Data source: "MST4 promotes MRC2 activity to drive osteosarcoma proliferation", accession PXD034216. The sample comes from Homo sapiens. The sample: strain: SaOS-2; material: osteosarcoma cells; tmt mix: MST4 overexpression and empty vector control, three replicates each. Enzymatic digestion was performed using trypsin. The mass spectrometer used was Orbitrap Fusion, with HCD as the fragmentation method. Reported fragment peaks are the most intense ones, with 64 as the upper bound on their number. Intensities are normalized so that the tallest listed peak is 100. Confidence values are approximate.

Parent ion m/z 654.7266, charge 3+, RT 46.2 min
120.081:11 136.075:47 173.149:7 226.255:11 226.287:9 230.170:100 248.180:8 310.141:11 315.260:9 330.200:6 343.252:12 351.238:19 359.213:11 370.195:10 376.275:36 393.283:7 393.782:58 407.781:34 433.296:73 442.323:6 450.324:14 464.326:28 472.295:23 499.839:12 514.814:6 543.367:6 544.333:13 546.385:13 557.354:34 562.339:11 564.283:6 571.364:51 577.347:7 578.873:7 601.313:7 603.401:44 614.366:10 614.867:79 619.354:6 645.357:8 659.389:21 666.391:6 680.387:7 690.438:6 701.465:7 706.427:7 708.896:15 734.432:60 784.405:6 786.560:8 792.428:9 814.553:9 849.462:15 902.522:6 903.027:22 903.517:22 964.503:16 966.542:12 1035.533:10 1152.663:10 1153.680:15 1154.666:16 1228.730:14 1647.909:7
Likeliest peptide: (+229.16)-K(+229.16)GGILADDMGLGK(+229.16)
Probability: 99%
Theoretical neutral mass: 1961.1588 Da
Error: -0.4 ppm
Backbone bonds with an ion: 10 of 12
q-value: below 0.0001
Protein: DNA excision repair protein ERCC-6-like (ERCC6L, Q2NKX8)
Position in protein: 116-128
Taxon: Homo sapiens
Residues whose order the peaks leave open: K1-G3
Labelled peaks: 376.28 [y1], 433.30 [y2], 546.39 [y3], 603.40 [y4], 849.46 [y6], 964.50 [y7], 1035.53 [y8], 701.47 [b3], 351.24 [b3++], 814.55 [b4], 407.78 [b4++], 464.33 [b5++], 499.84 [b6++], 557.35 [b7++], 1228.73 [b8], 614.87 [b8++], 680.39 [b9++], 708.90 [b10++], 359.21 [y5-NH3++], 786.56 [a4], 230.17 [intact tag]